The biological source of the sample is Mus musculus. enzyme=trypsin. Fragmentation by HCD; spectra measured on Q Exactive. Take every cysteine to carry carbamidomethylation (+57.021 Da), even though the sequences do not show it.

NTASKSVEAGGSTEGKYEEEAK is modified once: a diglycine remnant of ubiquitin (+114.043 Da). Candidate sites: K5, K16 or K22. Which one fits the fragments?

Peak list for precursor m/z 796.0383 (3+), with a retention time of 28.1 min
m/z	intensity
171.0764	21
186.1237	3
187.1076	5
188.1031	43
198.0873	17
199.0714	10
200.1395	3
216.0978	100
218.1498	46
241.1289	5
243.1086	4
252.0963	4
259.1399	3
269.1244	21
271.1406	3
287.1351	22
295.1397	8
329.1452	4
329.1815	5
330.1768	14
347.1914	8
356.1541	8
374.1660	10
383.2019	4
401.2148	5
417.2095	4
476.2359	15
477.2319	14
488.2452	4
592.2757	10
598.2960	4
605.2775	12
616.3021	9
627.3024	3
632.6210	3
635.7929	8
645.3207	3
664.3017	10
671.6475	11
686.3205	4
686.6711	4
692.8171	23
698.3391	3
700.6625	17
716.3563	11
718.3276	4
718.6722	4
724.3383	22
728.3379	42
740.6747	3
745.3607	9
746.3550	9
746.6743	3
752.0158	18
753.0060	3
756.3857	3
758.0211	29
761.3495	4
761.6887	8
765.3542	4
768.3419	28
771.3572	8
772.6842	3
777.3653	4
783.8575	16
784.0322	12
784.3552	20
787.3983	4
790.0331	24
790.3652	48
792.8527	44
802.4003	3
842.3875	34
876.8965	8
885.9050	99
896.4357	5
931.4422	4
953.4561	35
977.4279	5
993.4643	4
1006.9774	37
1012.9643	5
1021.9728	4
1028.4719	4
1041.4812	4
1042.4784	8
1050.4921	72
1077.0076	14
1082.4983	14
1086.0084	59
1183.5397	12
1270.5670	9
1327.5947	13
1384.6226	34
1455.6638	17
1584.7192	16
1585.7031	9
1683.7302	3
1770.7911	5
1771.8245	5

There is a fit between y14(2+) at 728.3379, y15(2+) at 792.8527 and y17(2+) at 885.9050 and K5, and none between y14(2+) at 728.3379, y15(2+) at 792.8527 and y17(2+) at 885.9050 and K16. y2 at 218.1498, y15(2+) at 792.8527 and y17(2+) at 885.9050 will fit K5 but will not fit K22. The modification resides on K5; written in full, NTASK(+114.04)SVEAGGSTEGKYEEEAK.

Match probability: 99%
Assignments:
internal GK	186.1237
internal SV	187.1076
a2	188.1031
b2-H2O	198.0873
b2-NH3	199.0714
y2-H2O	200.1395
b2	216.0978
y2	218.1498
a3	259.1399
b3-H2O	269.1244
b3	287.1351
y3-H2O	329.1815
internal SK(+114.04)	330.1768
y3	347.1914
b4-H2O	356.1541
b4	374.1660
internal ASK(+114.04)-H2O	383.2019
internal ASK(+114.04)	401.2148
internal SK(+114.04)S	417.2095
y4	476.2359
y8(2+)	477.2319
internal ASK(+114.04)S	488.2452
y10(2+)	592.2757
b5-H2O	598.2960
y5	605.2775
b5	616.3021
y11(2+)	635.7929
y12(2+)	664.3017
y13(2+)	692.8171
y19(3+)	700.6625
y20(3+)	724.3383
y14(2+)	728.3379
y21(3+)	758.0211
y6	768.3419
y15-H2O(2+)	783.8575
y15-H2O(2+) isotope	784.3552
precursor-H2O(3+)	790.0331
precursor-NH3(3+)	790.3652
y15(2+)	792.8527
b7	802.4003
y16(2+)	842.3875
y17-H2O(2+)	876.8965
y17(2+)	885.9050
y7	896.4357
b8	931.4422
y8	953.4561
y18(2+)	1006.9774
b10-H2O	1041.4812
b10-NH3	1042.4784
y19(2+)	1050.4921
y20-H2O(2+)	1077.0076
y9	1082.4983
y20(2+)	1086.0084
y10	1183.5397
y11	1270.5670
y12	1327.5947
y13	1384.6226
y14	1455.6638
y15	1584.7192
y17	1770.7911